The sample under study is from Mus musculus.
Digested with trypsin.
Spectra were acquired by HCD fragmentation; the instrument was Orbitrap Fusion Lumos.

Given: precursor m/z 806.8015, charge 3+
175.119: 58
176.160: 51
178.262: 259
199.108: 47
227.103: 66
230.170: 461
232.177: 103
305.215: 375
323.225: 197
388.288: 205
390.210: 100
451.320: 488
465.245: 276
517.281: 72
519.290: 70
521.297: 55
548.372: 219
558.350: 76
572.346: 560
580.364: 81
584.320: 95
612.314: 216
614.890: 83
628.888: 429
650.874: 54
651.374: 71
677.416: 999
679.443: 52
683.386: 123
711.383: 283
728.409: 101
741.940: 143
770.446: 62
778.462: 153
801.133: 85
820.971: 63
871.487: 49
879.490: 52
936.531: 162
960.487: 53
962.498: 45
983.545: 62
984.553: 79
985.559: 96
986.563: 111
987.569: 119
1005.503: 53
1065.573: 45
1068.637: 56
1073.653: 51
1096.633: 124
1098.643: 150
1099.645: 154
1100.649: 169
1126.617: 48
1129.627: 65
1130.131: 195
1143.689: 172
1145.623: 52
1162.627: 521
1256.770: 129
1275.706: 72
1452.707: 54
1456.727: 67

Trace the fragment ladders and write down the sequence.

The precursor ion at m/z 806.8015 carries charge 3+, so its neutral mass is 2417.383 Da.

From a start of water plus a proton (19.018), the y ions read from the C-terminal end:
y1 451.320: +432.302 = K(+304.21)
y2 580.364: +129.044 = E
y3 677.416: +97.052 = P
y4 778.462: +101.046 = T
y6 936.531: +158.069 = a gap that may be A + S, or G + T (this step gives no order)
y7 1065.573: +129.042 = E
y8 1162.627: +97.054 = P
y9 1275.706: +113.079 = L/I
What remains between the final y ion and the whole peptide (MH+)? 1142.68 = residues not identified by this step

The b series is read from the N-terminus and starts from a proton (1.007):
b1 465.245: +464.238 = C(+57.02) with the terminal +304.21
b2 612.314: +147.069 = F
b3 711.383: +99.069 = V
b4 1143.689: +432.306 = K(+304.21)
b5 1256.770: +113.081 = L/I

Together the steps give [+304.2071]-C[+57.0215]FVK[+304.2071]LPE<158.069>TPEK[+304.2071], with each open stretch written as its mass. Any L could be I.

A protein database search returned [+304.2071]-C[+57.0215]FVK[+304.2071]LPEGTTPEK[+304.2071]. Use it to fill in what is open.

The gap of 158.069 is GT, calculated 158.069.
The whole peptide comes to 2417.381 Da, against 2417.383 measured.

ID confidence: firm
Marked peaks: 677.416 -> y3 | 572.346 -> b4^2 | 1162.627 -> y8 | 451.320 -> y1 | 628.888 -> b5^2 | 305.215 -> intact tag | 711.383 -> b3 | 465.245 -> b1 | 612.314 -> b2 | 1143.689 -> b4 | 936.531 -> y6 | 778.462 -> y4 | 741.940 -> b7^2 | 1256.770 -> b5 | 683.386 -> a3 | 584.320 -> a2 | 801.133 -> p-17^3 | 580.364 -> y2 | 1275.706 -> y9 | 227.103 -> internal PE | 820.971 -> b9^2 | 770.446 -> b8^2 | 679.443 -> internal FVK[+304.2071] | 871.487 -> b10^2 | 199.108 -> internal TP | 1065.573 -> y7